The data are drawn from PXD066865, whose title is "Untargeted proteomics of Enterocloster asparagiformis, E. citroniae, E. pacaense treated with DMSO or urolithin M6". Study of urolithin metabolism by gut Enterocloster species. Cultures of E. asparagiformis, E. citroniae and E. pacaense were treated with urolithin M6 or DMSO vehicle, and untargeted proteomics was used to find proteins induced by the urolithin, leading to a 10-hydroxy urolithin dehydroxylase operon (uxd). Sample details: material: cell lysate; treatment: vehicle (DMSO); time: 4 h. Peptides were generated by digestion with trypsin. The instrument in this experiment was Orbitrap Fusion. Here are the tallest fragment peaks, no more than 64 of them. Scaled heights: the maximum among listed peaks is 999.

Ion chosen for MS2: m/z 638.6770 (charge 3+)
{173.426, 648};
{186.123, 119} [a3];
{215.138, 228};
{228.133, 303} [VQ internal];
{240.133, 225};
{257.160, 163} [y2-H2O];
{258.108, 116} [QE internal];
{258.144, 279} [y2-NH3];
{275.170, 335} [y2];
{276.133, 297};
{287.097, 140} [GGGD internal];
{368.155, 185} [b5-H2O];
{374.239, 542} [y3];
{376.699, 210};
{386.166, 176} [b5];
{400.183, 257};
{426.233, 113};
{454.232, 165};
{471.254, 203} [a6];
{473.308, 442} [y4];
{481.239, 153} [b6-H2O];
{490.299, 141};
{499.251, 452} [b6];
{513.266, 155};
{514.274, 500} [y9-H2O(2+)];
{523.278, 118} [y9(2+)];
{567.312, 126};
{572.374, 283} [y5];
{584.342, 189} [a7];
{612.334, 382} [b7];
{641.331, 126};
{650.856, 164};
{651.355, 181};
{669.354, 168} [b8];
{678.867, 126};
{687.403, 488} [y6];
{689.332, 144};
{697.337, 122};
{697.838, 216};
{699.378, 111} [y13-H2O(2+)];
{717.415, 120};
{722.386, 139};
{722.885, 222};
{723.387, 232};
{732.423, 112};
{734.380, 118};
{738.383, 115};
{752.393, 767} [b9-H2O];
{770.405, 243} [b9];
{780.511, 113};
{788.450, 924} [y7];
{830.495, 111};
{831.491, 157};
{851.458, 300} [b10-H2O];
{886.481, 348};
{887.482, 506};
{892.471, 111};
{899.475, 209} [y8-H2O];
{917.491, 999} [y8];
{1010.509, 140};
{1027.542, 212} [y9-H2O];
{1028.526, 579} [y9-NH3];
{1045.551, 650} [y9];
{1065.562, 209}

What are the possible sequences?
{"VGGGDIIGTVQETDVVVQK": "99%"}